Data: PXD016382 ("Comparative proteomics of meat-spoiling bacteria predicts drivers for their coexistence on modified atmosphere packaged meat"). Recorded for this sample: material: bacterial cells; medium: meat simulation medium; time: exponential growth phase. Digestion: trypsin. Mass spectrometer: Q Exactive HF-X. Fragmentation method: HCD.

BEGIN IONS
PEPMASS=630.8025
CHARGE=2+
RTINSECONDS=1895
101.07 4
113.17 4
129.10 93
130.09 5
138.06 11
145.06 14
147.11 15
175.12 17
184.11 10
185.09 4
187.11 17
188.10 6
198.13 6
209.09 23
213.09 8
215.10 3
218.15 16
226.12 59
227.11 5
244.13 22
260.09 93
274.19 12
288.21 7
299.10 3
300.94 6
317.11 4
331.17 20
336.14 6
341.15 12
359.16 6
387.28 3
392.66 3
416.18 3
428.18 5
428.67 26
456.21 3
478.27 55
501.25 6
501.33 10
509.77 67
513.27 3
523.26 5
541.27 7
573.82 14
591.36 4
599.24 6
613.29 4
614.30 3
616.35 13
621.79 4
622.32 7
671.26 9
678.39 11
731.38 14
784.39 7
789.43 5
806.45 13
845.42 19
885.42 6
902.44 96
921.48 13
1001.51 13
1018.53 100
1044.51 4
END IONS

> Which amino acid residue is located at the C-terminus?
Arginine (R).

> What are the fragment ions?
145.06 b2; 175.12 y1; 260.09 b3; 274.19 y2; 331.17 a4; 341.15 b4-H2O; 359.16 b4; 387.28 y3; 416.18 b5; 616.35 y5; 621.79 prec-H2O++; 731.38 y6; 845.42 y7; 885.42 y8-NH3; 902.44 y8; 1001.51 y9

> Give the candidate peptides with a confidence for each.
SGDVGNDDNIVR (99%)
Likely also present: DKPDQSLPYAK [z=2] - 147.11 y1; 218.15 y2; 244.13 b2; 456.21 b4; 478.27 y4; 591.36 y5; 678.39 y6; 784.39 b7; 806.45 y7; 921.48 y8; 1018.53 y9; 1044.51 b9